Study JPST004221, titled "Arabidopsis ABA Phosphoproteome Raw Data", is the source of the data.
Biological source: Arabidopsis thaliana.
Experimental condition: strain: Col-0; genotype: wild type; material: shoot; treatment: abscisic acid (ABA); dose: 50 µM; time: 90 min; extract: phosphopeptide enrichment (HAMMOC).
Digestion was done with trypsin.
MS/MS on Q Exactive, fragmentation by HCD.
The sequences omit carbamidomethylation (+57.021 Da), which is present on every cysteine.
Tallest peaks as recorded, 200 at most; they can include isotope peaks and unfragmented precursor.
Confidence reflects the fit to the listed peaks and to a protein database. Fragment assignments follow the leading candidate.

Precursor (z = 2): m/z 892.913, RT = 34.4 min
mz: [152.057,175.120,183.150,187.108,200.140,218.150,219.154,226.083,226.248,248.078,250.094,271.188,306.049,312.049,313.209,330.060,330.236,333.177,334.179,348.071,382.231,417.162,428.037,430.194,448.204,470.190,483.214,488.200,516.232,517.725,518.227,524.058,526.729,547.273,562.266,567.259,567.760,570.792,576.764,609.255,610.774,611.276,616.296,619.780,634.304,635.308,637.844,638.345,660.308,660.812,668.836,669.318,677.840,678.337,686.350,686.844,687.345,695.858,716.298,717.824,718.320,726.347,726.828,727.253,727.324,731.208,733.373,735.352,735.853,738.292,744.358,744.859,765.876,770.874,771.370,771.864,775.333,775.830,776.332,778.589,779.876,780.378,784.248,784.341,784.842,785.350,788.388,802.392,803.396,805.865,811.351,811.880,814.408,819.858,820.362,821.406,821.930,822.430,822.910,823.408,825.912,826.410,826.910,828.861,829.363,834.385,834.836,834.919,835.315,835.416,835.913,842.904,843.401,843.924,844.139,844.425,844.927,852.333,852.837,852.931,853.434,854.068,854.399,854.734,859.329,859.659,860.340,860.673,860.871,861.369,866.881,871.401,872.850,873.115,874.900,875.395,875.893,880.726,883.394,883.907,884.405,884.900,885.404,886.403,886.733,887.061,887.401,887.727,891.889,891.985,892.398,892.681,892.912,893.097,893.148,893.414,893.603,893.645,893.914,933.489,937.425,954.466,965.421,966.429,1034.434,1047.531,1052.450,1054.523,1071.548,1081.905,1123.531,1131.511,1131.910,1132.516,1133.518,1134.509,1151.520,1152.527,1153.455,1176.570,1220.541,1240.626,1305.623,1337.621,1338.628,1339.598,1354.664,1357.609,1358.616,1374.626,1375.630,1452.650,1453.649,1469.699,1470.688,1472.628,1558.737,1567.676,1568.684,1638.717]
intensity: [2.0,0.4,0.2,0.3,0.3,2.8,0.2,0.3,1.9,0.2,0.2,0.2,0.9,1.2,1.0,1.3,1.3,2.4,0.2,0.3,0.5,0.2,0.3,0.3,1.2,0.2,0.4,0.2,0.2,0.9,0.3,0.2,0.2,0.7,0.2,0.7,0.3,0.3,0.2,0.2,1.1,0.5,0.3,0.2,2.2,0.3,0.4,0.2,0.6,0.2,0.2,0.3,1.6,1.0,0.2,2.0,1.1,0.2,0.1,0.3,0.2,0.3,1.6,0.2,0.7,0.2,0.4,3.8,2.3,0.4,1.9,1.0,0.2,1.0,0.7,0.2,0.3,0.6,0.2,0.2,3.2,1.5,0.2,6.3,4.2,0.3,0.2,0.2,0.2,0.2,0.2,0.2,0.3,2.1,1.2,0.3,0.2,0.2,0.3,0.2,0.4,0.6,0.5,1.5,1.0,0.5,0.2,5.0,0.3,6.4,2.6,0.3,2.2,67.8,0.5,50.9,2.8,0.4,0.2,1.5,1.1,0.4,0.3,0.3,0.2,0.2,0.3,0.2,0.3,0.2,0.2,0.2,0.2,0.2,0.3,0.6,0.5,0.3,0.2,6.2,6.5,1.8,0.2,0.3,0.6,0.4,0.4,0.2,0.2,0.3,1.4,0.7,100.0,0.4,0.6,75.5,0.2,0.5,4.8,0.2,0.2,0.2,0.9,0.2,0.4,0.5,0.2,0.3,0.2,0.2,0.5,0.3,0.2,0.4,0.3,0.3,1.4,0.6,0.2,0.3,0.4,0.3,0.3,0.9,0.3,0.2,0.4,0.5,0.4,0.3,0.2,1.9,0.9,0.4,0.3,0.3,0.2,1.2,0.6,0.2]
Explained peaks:
internal-SV 187.108
y2-18 200.140
y2 218.150
y2 iso1 219.154
b2 313.209
y3 333.177
y3 iso1 334.179
b3-98 382.231
internal-SVDD 417.162
y4-18 430.194
y4 448.204
b7(2+) 483.214
b8-18(2+) 517.725
b8-18(2+) iso1 518.227
b8(2+) 526.729
y5 547.273
b9-18(2+) 567.259
b9-18(2+) iso1 567.760
b10-98(2+) 570.792
b4 609.255
b10-18(2+) 610.774
b10-18(2+) iso1 611.276
y6-18 616.296
b10(2+) 619.780
y6 634.304
y6 iso1 635.308
b11-18(2+) 660.308
b11-18(2+) iso1 660.812
b11(2+) 669.318
b12-98(2+) 677.840
b12-98(2+) iso1 678.337
b12-18(2+) 717.824
b12-18(2+) iso1 718.320
b12(2+) 726.828
b12(2+) iso1 727.324
y7 733.373
b13-98(2+) 735.352
b13-98(2+) iso1 735.853
b5 738.292
y14-98(2+) 765.876
b14-98(2+) 770.874
b14-98(2+) iso1 771.370
b13-18(2+) 775.333
b13-17(2+) 775.830
b13-17(2+) iso1 776.332
b13(2+) 784.341
b13(2+) iso1 784.842
b13(2+) iso2 785.350
y8-18 802.392
y8-18 iso1 803.396
b14-17(2+) 811.351
b14(2+) 819.858
b14(2+) iso1 820.362
b6-17 835.315
p-98(2+) 843.924
p-98(2+) iso1 844.425
p-98(2+) iso2 844.927
b6 852.333
p-18(2+) 883.907
p-18(2+) iso1 884.405
p-18(2+) iso2 884.900
p-18(2+) iso3 885.404
p(2+) 892.912
p(2+) iso1 893.414
p(2+) iso2 893.914
y9 933.489
a7 937.425
b8-98 954.466
b7 965.421
b7 iso1 966.429
b8-18 1034.434
y10 1047.531
b8 1052.450
a9 1123.531
b9 1151.520
b9 iso1 1152.527
y11 1176.570
b10-18 1220.541
y12 1305.623
b11 1337.621
b11 iso1 1338.628
b12-98 1354.664
y13-98 1374.626
y13-98 iso1 1375.630
b12 1452.650
b12 iso1 1453.649
b13-98 1469.699
y13 1472.628
b13 1567.676
b13 iso1 1568.684
b14 1638.717
Proposed peptide: RRS[Phospho]EENLSVSVDDAK (prob. 90%); RRSEENLS[Phospho]VSVDDAK (prob. 5%)
Same sequence; the site is what is uncertain.
Formula: C68H118N23O31P
Intensity explained: 85%